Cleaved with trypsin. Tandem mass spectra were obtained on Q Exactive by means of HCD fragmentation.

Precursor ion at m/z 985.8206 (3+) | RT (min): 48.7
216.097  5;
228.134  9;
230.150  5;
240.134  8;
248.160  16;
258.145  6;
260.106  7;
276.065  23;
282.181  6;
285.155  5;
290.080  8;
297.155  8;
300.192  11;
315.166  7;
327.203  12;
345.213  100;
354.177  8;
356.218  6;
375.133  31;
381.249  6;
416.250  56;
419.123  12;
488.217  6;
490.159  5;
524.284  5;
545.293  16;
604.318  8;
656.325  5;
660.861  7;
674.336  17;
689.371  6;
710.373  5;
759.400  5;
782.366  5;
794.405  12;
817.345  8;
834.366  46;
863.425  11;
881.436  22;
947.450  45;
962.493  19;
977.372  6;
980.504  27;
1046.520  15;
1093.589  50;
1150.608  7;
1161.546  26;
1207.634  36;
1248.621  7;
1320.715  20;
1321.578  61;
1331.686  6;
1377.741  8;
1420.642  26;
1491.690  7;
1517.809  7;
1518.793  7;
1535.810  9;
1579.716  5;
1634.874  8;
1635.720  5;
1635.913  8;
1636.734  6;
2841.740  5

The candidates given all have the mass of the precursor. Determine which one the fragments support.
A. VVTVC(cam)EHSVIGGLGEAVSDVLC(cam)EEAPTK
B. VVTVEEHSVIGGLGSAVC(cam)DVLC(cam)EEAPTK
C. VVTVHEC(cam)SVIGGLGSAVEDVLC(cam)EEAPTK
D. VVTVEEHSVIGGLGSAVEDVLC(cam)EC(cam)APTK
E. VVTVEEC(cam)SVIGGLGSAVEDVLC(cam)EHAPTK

B = VVTVEEHSVIGGLGSAVC(cam)DVLC(cam)EEAPTK. Per candidate, the matched b and y ions number 10 for A, 27 for B, 10 for C, 21 for D and 5 for E.

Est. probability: 0.99
Peaks accounted for:
345.213,y3
1321.578,y11
416.250,y4
1093.589,b10
834.366,y7
947.450,y8
1207.634,b12
375.133,VC(cam)D internal
980.504,b9
1161.546,y10
1420.642,y12
276.065,C(cam)D internal
881.436,b8
1320.715,b13
962.493,b9-H2O
674.336,y6
545.293,y5
248.160,y2
1046.520,y9
327.203,y3-H2O
794.405,b7
419.123,C(cam)EE internal
300.192,b3
863.425,b8-H2O
228.134,IGG internal
1535.810,b16
604.318,b12 2+
1377.741,b14
290.080,C(cam)E internal
1634.874,b17
817.345,y7-NH3
240.134,LGS-H2O internal
1150.608,b11
1491.690,y13
315.166,GLGS internal
660.861,b13 2+
260.106,VC(cam) internal
282.181,b3-H2O
689.371,b14 2+
381.249,b4-H2O
258.145,LGS internal
488.217,C(cam)DVL internal
1636.734,y15 13C
285.155,GGLG internal
490.159,C(cam)EEA internal
759.400,b16-H2O 2+
216.097,GSA internal
1635.720,y15
656.325,y6-H2O
230.150,y2-H2O